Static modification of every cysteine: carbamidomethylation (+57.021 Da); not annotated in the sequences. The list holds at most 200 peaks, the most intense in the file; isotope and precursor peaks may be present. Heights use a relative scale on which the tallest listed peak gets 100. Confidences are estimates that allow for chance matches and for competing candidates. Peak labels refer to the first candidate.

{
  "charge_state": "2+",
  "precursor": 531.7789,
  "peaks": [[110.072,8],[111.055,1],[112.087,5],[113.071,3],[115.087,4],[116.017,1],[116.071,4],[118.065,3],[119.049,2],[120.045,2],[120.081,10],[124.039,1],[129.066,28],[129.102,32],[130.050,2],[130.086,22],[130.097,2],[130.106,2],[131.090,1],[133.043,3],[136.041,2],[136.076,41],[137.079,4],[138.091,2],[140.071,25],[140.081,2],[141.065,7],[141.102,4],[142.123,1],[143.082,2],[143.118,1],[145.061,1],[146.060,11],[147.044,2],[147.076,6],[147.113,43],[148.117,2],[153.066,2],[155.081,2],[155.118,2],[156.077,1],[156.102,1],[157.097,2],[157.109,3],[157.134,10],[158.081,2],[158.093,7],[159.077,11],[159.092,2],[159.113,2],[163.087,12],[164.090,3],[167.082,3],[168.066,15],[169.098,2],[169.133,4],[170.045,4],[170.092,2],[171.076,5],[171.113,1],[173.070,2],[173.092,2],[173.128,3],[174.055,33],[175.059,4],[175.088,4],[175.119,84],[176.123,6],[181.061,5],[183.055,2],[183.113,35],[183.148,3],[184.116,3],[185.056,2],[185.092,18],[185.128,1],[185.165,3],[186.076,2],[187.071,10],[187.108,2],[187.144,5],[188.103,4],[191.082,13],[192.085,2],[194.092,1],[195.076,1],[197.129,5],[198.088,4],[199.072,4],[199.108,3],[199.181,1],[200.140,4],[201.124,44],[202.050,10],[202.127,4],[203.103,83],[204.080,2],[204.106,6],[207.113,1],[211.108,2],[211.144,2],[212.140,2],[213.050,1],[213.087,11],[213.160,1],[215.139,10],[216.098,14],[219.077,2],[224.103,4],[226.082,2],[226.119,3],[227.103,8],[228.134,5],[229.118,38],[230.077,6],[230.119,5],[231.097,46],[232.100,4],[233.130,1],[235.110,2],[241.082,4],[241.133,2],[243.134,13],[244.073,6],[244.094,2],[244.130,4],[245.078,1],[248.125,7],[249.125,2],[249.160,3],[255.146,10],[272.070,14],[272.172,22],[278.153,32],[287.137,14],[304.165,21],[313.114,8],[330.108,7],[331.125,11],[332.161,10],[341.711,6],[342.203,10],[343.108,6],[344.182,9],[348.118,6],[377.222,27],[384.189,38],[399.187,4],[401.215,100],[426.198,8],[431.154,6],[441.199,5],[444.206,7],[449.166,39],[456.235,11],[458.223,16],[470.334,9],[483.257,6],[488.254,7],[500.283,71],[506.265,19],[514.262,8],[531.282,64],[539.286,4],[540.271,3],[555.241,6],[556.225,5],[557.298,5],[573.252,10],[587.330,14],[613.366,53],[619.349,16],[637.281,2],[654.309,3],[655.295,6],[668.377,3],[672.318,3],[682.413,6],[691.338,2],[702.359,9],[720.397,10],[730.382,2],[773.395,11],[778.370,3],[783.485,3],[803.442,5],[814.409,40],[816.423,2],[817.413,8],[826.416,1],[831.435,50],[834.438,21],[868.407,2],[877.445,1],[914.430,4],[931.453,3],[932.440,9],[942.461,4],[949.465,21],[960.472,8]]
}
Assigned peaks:
  147.11 y(1) +K
  278.15 y(2) +M
  377.22 y(3) +V
  506.27 y(4) +E
  619.35 y(5) +L
  720.40 y(6) +T
  834.44 y(7) +N
  949.47 y(8) +D
  229.12 b(2) +LD
  444.21 b(4) +NT
  557.30 b(5) +L
  129.10 y(1)-H2O
  130.09 y(1)-NH3
  488.25 y(4)-H2O
  816.42 y(7)-H2O
  817.41 y(7)-NH3
  931.45 y(8)-H2O
  932.44 y(8)-NH3
  211.11 b(2)-H2O
  426.20 b(4)-H2O
  539.29 b(5)-H2O
  540.27 b(5)-NH3
  201.12 a(2)
  131.09 y(1)-NH3 isotope
  148.12 y(1) isotope
  202.13 a(2) isotope
  230.12 b(2) isotope
Candidate: LDNTLEVMK (99%)
PTMs: none
Mass error: +0.5 ppm
Neutral mass: 1061.543 Da
Order not fixed by the main ion series: none

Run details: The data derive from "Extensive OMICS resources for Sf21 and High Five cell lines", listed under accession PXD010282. The study's record names Spodoptera frugiperda and Trichoplusia ni. Sample conditions: strain: Sf21; material: cells; extract: tryptic peptides, high pH reversed-phase prefractionated; method: MaxQuant Andromeda peak list, HCD FTMS. enzyme=trypsin. Fragment peaks have been charge-reduced to 1+ wherever their charge could be determined.